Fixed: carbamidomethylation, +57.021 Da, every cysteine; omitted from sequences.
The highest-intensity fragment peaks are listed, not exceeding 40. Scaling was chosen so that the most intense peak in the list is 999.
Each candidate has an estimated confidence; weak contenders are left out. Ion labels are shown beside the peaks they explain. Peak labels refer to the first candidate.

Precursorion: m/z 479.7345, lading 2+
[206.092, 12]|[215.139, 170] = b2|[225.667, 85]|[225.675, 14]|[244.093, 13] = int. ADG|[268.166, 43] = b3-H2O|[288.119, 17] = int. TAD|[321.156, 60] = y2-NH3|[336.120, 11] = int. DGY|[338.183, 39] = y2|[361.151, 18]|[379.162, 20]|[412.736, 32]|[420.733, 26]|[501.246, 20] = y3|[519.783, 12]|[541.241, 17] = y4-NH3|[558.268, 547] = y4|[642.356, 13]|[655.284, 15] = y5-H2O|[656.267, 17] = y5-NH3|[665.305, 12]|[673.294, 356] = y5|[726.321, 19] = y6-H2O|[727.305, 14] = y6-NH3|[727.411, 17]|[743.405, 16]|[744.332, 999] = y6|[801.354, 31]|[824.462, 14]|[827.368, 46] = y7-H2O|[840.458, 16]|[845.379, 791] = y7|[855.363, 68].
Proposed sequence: ITADGYYR, confident, 99%
Intensity explained: 89%
Neutral mass: 957.454 Da
Stretches of unproven order: Y7-R8

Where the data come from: The digesting enzyme was trypsin. Fragmentation: HCD; instrument: Orbitrap Exploris 480.